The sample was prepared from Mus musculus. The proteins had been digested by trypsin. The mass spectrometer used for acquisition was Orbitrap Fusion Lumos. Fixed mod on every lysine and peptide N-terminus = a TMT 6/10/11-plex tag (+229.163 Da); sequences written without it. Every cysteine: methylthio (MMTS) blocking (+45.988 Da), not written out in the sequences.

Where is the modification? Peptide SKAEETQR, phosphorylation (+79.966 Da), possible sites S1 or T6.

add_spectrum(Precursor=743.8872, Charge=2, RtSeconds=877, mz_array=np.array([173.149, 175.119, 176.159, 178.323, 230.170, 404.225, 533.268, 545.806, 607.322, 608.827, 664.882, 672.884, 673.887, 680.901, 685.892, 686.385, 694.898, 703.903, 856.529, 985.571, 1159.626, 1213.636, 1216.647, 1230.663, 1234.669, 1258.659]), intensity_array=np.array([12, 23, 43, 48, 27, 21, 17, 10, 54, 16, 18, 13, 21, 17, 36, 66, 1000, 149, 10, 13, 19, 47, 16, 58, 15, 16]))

y3 at 404.225, y4 at 533.268 and y7 2+ at 545.806: consistent with S1, not with T6. It sits on S1: S[Phospho]KAEETQR.

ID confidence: confident
Peaks accounted for: y1 175.119 | y3 404.225 | y4 533.268 | y7 2+ 545.806 | b4-H3PO4 856.529 | b5-H3PO4 985.571 | p-H3PO4 2+ 694.898 | cleaved tag 230.170